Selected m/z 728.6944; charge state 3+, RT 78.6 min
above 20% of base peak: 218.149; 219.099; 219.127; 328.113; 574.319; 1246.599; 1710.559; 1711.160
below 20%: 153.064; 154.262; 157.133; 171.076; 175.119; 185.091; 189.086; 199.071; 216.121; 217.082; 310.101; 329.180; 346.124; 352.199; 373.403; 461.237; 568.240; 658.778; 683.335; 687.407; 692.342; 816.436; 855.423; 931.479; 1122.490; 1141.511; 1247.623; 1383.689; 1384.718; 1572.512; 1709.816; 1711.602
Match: ESELQTLHSDLDELLNEAK
Confidence: 99%
Chemical formula: C92H150N24O37 | Precursor error: +0.9 ppm | Explained intensity: 41% | Cleavages seen: 10 of 18 | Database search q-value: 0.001 | Observed mass: 2183.061 Da | Peptide ends: one end was not made by the enzyme
Marked peaks:
a(2) 189.086
b(2)-H2O 199.071
b(2) 217.082
y(2) 218.149
b(3)-H2O 328.113
y(3)-H2O 329.180
b(3) 346.124
internal TLH 352.199
y(4) 461.237
y(5) 574.319
y(12)-H2O^2 683.335
y(6) 687.407
y(12)^2 692.342
y(7) 816.436
y(8) 931.479
b(10)-H2O 1122.490
y(11) 1246.599
y(12) 1383.689

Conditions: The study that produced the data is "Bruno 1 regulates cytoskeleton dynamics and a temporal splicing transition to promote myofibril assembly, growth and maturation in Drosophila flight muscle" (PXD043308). The biological source of the sample is Drosophila melanogaster. Conditions of this sample: material: flight muscle. Digestion was done with trypsin. Spectra from Q Exactive HF, fragmentation method HCD.